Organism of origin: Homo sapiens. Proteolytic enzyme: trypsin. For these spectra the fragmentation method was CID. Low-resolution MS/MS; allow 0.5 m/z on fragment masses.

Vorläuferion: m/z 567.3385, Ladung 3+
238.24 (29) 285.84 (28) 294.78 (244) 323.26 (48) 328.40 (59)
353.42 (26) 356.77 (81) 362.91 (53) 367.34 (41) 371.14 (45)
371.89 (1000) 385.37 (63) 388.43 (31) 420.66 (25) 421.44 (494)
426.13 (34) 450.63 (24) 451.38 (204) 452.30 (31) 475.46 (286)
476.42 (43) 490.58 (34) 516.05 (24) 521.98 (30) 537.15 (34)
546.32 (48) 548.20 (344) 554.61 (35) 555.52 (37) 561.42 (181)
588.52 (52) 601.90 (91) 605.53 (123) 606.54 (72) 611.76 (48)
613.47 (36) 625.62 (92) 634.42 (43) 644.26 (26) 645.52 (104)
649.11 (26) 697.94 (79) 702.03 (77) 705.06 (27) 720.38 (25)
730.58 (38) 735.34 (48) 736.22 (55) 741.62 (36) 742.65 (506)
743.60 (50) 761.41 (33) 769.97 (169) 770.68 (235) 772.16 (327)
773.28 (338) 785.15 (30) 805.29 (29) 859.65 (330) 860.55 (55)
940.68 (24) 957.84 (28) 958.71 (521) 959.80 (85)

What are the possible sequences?
  [TMTpro]-AVPGTEVPGHK[TMTpro] (99%)

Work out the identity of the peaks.
294.78 y(2)++
356.77 b(5)-H2O++
371.89 y(4)++
421.44 y(5)++
451.38 y(1)+
452.30 y(1)+ 13C
475.46 b(2)+
476.42 b(2)+ 13C
548.20 b(9)-H2O++
561.42 p-H2O+++
588.52 y(2)+
613.47 y(9)++
625.62 b(10)++
645.52 y(3)+
730.58 b(5)+
742.65 y(4)+
743.60 y(4)+ 13C
859.65 b(6)+
860.55 b(6)+ 13C
940.68 b(7)-H2O+
958.71 b(7)+
959.80 b(7)+ 13C

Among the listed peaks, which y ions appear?
y1, y2, y3, y4, y5 and y9.